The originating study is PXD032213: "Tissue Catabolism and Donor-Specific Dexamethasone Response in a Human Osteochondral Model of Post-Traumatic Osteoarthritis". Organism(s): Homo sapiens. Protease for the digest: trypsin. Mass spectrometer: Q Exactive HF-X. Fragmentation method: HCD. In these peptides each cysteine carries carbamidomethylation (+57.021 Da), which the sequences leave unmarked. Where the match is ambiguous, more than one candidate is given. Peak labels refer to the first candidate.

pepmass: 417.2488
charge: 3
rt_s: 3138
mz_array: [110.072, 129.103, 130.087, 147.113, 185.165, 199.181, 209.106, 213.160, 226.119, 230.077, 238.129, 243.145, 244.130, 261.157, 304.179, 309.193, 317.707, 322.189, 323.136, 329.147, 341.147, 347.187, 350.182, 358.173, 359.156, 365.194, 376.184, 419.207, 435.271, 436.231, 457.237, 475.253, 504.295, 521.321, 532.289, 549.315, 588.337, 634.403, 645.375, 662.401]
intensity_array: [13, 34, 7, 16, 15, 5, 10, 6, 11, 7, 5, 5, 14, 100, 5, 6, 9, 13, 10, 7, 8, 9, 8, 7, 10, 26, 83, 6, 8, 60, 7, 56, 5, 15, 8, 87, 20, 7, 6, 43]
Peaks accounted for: [(110.07, "H immonium"), (129.10, "y1-H2O+"), (130.09, "y1-NH3+"), (147.11, "y1+"), (185.17, "internal LV-CO"), (209.11, "internal HA"), (213.16, "internal LV"), (230.08, "internal N[Deamidated]N"), (238.13, "y4++"), (243.15, "y2-H2O+"), (244.13, "y2-NH3+"), (261.16, "y2+"), (322.19, "internal LHA"), (329.15, "internal VN[Deamidated]N"), (347.19, "b3-H2O+"), (358.17, "y3-H2O+"), (359.16, "y3-NH3+"), (365.19, "b3+"), (376.18, "y3+"), (419.21, "b4-NH3+"), (435.27, "internal LHAL"), (436.23, "b4+"), (475.25, "y4+"), (521.32, "a5+"), (532.29, "b5-NH3+"), (549.32, "b5+"), (588.34, "y5+"), (634.40, "a6+"), (645.38, "b6-NH3+"), (662.40, "b6+")]
Interpretation: NLHALILVN[Deamidated]NK (confident)
Modified residues: deamidation on N9
Bond coverage: 8 of 10
Species: Homo sapiens
Neutral mass: 1248.725 Da
Order not fixed by the main ion series: N1-H3